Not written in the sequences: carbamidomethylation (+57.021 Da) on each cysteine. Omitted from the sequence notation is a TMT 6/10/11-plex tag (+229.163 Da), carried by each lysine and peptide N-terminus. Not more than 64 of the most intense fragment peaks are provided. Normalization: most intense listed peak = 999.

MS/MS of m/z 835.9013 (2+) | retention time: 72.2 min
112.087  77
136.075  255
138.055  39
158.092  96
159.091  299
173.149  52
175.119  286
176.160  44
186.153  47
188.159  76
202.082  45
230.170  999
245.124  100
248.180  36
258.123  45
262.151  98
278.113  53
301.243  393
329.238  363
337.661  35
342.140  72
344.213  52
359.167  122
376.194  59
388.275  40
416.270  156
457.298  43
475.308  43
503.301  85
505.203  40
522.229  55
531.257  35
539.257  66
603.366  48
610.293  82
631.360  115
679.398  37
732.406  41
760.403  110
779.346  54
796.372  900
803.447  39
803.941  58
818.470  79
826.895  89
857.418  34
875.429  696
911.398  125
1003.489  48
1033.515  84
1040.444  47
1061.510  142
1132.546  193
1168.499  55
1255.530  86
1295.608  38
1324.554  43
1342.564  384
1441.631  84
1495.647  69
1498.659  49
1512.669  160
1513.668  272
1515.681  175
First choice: VSSQEDWAYNSR
Posterior probability: 99%
Modifications: only the fixed ones | Mass error: -1.1 ppm | Intensity explained: 81% | Backbone bonds with an ion: 11 of 11 | Source protein: Beta-mannosidase (Manba, Q8K2I4) | Location: 569-580 | Species: Mus musculus | Residues whose order the peaks leave open: none
Explained peaks: y1 (175.119); y2 (262.151); y3 (376.194); y4 (539.257); y5 (610.293); y6 (796.372); y7 (911.398); y8 (1040.444); y9 (1168.499); y10 (1255.530); y11 (1342.564); b1 (329.238); b2 (416.270); b3 (503.301); b4 (631.360); b5 (760.403); b6 (875.429); b7 (1061.510); b8 (1132.546); b9 (1295.608); y1-NH3 (158.092); y2-NH3 (245.124); y3-NH3 (359.167); y4-NH3 (522.229); y6-NH3 (779.346); y11-H2O (1324.554); b6-H2O (857.418); a1 (301.243); a2 (388.275); a3 (475.308); a4 (603.366); a5 (732.406); a7 (1033.515); p-H2O^2 (826.895); NS internal (202.082); WA internal (258.123); YN internal (278.113); R-NH3 immonium (112.087); Y immonium (136.075); W immonium (159.091); whole tag (230.170)

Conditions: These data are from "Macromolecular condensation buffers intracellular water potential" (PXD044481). Organism(s): Mus musculus. Lysis in urea, Lys-C/trypsin digestion, TMT10plex labelling, pooled, basic pH reverse-phase fractionation into 18 fractions, nanoLC-MS/MS on Q Exactive Plus, data-dependent acquisition. Recorded for this sample: material: primary lung fibroblasts; tmt channels: control, hypoosmotic, hyperosmotic, low temperature, high temperature (duplicates) mixed in one run. Protein cleavage by trypsin. Fragmentation method: HCD.